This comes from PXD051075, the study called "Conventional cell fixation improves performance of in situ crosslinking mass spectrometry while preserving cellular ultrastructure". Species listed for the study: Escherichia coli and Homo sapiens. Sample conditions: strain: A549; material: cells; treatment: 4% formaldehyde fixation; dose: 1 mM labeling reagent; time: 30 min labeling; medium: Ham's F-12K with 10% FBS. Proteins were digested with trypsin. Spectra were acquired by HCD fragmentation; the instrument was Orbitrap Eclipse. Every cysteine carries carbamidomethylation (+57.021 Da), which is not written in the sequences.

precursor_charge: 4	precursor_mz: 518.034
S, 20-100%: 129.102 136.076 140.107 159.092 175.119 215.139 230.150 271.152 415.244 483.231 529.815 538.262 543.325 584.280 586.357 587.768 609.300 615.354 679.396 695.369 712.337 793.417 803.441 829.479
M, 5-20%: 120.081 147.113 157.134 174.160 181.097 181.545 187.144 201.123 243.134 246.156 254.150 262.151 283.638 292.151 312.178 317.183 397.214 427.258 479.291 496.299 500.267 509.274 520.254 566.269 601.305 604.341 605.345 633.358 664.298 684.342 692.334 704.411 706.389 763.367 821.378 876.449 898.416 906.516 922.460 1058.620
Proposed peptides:
#1 RNPDTQWITKPVHK(prop)HR: highly likely, 90%
Modifications: propionylation on K14 | Backbone bonds with an ion: 12 of 15 | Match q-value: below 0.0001 | Source protein: Large ribosomal subunit protein eL15 (RPL15, P61313) | Protein positions: 144-159 | Taxon: Homo sapiens | Precursor neutral mass: 2068.107 Da | Order not shown by the fragments: R1-N2, P3-D4, P11-V12
Peak annotations: y6 = 829.48, b6 = 712.34, immonium W = 159.09, b4 = 483.23, y9²⁺ = 586.36, y6²⁺ = 415.24, y10²⁺ = 679.40, y8²⁺ = 529.82, b5 = 584.28, y1 = 175.12, TK internal = 230.15, b2 = 271.15, IT internal = 215.14, b7 = 898.42, y4 = 633.36, y7²⁺ = 479.29, y3 = 496.30, y4²⁺ = 317.18, b5-H2O = 566.27, a6 = 684.34, y8 = 1058.62, y2 = 312.18, IT-CO internal = 187.14, b5-H2O²⁺ = 283.64